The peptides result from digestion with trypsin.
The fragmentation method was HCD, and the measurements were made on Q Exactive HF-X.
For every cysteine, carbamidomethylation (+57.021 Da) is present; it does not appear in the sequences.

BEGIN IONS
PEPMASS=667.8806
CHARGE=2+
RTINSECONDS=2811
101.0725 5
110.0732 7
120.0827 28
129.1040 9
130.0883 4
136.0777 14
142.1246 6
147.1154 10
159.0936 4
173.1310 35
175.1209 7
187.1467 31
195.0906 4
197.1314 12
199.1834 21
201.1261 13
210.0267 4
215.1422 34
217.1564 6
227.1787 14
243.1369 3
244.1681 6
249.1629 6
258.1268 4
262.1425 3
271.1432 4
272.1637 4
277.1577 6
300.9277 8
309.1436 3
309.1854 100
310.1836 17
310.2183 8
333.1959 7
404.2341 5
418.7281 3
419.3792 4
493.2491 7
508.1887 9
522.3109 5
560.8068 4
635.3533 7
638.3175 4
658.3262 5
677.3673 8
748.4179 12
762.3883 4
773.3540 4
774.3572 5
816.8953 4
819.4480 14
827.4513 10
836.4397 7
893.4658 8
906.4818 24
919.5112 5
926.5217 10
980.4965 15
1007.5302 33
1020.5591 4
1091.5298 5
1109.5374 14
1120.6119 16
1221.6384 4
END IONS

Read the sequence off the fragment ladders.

The precursor sits at m/z 667.8806 with charge 2+, so the neutral mass is 1333.747 Da.

y ladder as read from the C-terminus, with water plus a proton (19.018) as the base:
y1 147.1154: +128.0976 = K
y2 333.1959: +186.0805 = W
y3 404.2341: +71.0382 = A
y? 677.3673: +273.1332 = a gap that may be C(+57.02) + L/I (this step gives no order)
y? 748.4179: +71.0506 = A
y? 819.4480: +71.0301 = A
y? 906.4818: +87.0338 = S
y? 1007.5302: +101.0484 = T
y? 1120.6119: +113.0817 = L/I
MH+ - last y ion: 214.14 = a gap that may be L/I + T (this step gives no order)

What the steps support is [214.14 Da]LTSAA[273.1332 Da]AWK; they leave the rest open. Any L could be I.

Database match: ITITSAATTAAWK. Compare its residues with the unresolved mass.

214.14 = IT (calculated 214.132)
273.1332 = TTA (calculated 273.132)
The whole peptide comes to 1333.724 Da, against 1333.747 measured.

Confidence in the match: very strong
Matched peaks: 129.1040 -> y1-H2O, 130.0883 -> y1-NH3, 147.1154 -> y1, 159.0936 -> immonium W, 187.1467 -> a2, 197.1314 -> b2-H2O, 215.1422 -> b2, 310.2183 -> b3-H2O, 333.1959 -> y2, 404.2341 -> y3, 560.8068 -> y11 2+, 677.3673 -> y6, 748.4179 -> y7, 819.4480 -> y8, 906.4818 -> y9, 1007.5302 -> y10, 1120.6119 -> y11